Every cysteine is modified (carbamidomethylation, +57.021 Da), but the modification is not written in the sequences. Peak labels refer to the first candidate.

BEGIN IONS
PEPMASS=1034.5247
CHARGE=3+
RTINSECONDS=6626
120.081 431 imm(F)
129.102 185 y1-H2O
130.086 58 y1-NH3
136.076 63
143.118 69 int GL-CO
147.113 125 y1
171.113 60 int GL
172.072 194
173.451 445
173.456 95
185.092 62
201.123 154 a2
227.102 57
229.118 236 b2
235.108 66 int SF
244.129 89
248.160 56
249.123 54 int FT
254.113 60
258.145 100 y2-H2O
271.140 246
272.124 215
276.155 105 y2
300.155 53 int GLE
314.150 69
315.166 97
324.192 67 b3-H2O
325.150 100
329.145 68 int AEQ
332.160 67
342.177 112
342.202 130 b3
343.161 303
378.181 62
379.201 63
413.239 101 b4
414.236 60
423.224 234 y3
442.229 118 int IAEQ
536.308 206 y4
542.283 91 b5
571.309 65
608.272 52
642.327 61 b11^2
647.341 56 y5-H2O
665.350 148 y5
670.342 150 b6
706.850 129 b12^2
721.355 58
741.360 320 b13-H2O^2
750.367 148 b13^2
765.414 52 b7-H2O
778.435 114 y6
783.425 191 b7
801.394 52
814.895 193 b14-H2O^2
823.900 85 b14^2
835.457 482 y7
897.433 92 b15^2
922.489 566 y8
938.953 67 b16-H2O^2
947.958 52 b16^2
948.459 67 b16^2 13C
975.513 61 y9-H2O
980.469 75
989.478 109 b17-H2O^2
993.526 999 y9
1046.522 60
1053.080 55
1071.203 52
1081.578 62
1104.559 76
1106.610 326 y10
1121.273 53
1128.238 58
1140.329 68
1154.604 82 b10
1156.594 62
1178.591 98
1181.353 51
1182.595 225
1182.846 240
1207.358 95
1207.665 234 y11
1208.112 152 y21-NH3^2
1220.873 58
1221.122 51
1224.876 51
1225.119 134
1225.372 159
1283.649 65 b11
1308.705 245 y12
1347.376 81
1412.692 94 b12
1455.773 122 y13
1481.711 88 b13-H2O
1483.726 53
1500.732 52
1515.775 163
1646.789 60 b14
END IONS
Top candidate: EVIAEQIKNEEESFFTTIASGLELFEK
Chance of being right: 0.99
Other candidates: none close
Modifications: none
Precursor error: +1.0 ppm
Bonds covered: 23 of 26
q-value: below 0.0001
Protein's organism: Sulfurospirillum multivorans
Neutral mass: 3100.552 Da

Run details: The study's record names Sulfurospirillum multivorans and Sulfurospirillum cavolei NBRC 109482. Recorded for this sample: material: cells; extract: crude extract, short SDS gel cleanup. Protein digestion was performed with trypsin. Which instrument and fragmentation? Orbitrap Fusion and HCD.